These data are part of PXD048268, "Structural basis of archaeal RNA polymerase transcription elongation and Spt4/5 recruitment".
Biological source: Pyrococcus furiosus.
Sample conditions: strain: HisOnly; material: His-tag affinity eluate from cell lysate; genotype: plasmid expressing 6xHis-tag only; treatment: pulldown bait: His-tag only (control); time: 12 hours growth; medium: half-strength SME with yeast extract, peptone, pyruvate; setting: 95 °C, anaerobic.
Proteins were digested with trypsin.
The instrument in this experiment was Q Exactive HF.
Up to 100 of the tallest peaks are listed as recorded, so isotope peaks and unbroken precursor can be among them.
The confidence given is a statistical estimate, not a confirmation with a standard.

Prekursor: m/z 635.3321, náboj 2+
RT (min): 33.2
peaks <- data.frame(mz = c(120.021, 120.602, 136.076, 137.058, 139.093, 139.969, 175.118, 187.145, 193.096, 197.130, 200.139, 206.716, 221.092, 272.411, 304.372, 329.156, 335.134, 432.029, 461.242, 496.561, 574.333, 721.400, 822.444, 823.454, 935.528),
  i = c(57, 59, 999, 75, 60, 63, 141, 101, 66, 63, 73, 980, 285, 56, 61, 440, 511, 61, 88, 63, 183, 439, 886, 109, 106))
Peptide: YGNITFINTAR
Certainty: 0.99
Monoisotopic mass: 1268.6513 Da; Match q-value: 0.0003; From protein: Sulfhydrogenase 1 subunit gamma (hydG, Q8U2E4); Organism: Pyrococcus furiosus; Order taken from the database: Y1-G2, N8-A10
Annotated peaks:
Imm-Y	136.076
y1	175.118
a2	193.096
b2	221.092
b3	335.134
y4	461.242
y5	574.333
y6	721.400
y7	822.444
y7 M+1	823.454
y8	935.528